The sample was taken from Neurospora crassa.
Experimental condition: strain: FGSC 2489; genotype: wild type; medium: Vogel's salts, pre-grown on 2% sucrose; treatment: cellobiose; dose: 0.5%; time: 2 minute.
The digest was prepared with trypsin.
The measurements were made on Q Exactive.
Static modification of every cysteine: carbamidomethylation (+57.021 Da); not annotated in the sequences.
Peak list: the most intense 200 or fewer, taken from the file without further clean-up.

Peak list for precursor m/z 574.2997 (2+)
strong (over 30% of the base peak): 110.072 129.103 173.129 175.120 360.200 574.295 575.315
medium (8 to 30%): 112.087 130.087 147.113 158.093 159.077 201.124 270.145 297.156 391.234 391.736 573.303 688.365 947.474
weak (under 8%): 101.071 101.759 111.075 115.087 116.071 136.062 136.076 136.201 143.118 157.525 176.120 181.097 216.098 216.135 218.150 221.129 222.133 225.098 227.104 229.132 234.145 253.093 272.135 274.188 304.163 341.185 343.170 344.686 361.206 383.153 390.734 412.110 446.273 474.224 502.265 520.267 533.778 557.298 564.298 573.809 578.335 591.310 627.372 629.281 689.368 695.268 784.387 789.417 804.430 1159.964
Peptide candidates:
  SLSATPAQSASK	firm, 99%
Theoretical neutral mass: 1146.5881 Da; Precursor mass error: -2.8 ppm; Matched intensity: 29%; Cleavages seen: 6 of 11; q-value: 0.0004; Organism: Neurospora crassa; Neutral mass: 1146.585 Da; Order not shown by the fragments: S1-L2, S3-A4, A7-A10
Peak identities: 173.129 [a2], 129.103 [y1-H2O], 688.365 [y7], 201.124 [b2], 147.113 [y1], 297.156 [PAQ internal], 130.087 [y1-NH3], 270.145 [b3-H2O], 947.474 [y10], 344.686 [y7²⁺], 557.298 [b6], 101.071 [imm. Q], 591.310 [y6], 789.417 [y8], 689.368 [y7 isotope], 234.145 [y2], 502.265 [y5-H2O], 341.185 [b4-H2O], 216.135 [y2-H2O]